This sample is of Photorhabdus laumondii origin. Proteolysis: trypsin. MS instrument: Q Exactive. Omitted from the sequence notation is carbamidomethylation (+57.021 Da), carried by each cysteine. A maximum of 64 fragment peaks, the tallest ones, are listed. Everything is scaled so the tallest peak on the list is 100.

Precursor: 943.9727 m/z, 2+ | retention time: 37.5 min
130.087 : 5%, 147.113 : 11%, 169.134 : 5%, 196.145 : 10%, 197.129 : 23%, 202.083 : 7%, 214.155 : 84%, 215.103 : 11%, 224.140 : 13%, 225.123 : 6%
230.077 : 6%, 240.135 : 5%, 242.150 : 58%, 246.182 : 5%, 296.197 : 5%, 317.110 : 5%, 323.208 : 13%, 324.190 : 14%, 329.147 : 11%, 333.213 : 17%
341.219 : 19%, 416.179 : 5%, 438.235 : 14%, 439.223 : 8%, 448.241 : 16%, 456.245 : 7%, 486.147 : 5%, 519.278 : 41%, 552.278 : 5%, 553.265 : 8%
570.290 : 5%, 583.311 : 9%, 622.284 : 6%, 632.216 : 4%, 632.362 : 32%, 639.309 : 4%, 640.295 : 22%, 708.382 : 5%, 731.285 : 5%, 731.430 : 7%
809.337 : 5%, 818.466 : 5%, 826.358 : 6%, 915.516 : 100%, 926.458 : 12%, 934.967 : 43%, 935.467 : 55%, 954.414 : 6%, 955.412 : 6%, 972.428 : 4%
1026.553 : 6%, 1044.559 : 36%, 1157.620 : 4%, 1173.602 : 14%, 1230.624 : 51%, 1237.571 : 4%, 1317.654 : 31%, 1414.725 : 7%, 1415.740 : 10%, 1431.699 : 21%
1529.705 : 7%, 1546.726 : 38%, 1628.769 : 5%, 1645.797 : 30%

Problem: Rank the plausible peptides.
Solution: QIVDNSGEEPSVIAN[Deamidated]SVK
Reliability: 99%

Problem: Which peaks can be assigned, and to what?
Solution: 147.11 is y(1), 246.18 is y(2), 333.21 is y(3), 448.24 is y(4), 519.28 is y(5), 632.36 is y(6), 731.43 is y(7), 818.47 is y(8), 915.52 is y(9), 1044.56 is y(10), 1173.60 is y(11), 1230.62 is y(12), 1317.65 is y(13), 1431.70 is y(14), 1546.73 is y(15), 1645.80 is y(16), 242.15 is b(2), 341.22 is b(3), 456.25 is b(4), 570.29 is b(5), 972.43 is b(9), 130.09 is y(1)-NH3, 1026.55 is y(10)-H2O, 1529.71 is y(15)-NH3, 1628.77 is y(16)-NH3, 224.14 is b(2)-H2O, 225.12 is b(2)-NH3, 323.21 is b(3)-H2O, 324.19 is b(3)-NH3, 438.24 is b(4)-H2O, 439.22 is b(4)-NH3, 552.28 is b(5)-H2O, 553.27 is b(5)-NH3, 639.31 is b(6)-H2O, 640.30 is b(6)-NH3, 826.36 is b(8)-NH3, 954.41 is b(9)-H2O, 1237.57 is b(12)-H2O, 214.16 is a(2), 934.97 is p-H2O^2, 935.47 is p-NH3^2, 202.08 is internal NS, 215.10 is internal VD, 230.08 is internal DN, 317.11 is internal DNS, 329.15 is internal VDN, 416.18 is internal VDNS, 583.31 is internal PSVIAN[Deamidated], 955.41 is b(9)-H2O M+1

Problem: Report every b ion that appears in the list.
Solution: b2, b3, b4, b5 and b9.

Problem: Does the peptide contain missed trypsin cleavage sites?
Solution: No site was missed.

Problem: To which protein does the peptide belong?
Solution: Chaperonin GroEL (groEL, Q7MAZ7), residues 453 to 470.